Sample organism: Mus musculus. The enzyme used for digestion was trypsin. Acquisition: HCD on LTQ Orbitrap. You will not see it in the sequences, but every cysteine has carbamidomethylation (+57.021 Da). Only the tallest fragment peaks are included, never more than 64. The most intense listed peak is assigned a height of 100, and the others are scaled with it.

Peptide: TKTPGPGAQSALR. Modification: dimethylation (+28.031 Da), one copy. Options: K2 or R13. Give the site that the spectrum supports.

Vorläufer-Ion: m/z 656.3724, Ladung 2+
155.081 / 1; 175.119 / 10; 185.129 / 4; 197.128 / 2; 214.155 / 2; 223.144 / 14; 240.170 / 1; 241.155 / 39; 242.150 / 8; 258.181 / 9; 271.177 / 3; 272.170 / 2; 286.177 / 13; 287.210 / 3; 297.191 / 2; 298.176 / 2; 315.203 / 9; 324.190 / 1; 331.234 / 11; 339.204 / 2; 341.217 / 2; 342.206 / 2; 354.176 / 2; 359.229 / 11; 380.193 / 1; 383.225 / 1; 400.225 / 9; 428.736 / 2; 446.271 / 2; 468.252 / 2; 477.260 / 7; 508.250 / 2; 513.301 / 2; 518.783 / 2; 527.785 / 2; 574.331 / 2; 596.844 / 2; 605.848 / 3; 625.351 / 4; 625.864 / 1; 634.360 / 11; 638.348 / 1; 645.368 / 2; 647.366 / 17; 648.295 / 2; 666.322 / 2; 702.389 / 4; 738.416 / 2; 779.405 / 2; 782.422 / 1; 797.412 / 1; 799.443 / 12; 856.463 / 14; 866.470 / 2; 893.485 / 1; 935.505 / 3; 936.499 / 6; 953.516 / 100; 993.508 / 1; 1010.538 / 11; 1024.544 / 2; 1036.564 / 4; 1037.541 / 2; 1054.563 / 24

It is on K2, making the peptide TK(me2)TPGPGAQSALR. y8 at 799.443, y9 at 856.463 and y11 at 1054.563: consistent with K2, not with R13.

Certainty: 90%
Interpreted peaks: 175.119: y1, 446.271: y4, 574.331: y5, 645.368: y6, 702.389: y7, 799.443: y8, 400.225: y8++, 856.463: y9, 428.736: y9++, 1054.563: y11, 527.785: y11++, 605.848: y12++, 258.181: b2, 359.229: b3, 513.301: b5, 738.416: b8, 866.470: b9, 477.260: b10++, 1024.544: b11, 271.177: y2-NH3, 782.422: y8-NH3, 1037.541: y11-NH3, 518.783: y11-H2O++, 596.844: y12-H2O++, 240.170: b2-H2O, 241.155: b2-NH3, 341.217: b3-H2O, 342.206: b3-NH3, 468.252: b10-H2O++, 331.234: a3, 647.366: precursor-H2O++, 155.081: internal PG, 185.129: internal AL, 354.176: internal PGAQ, 380.193: internal PGPGA, 508.250: internal PGPGAQ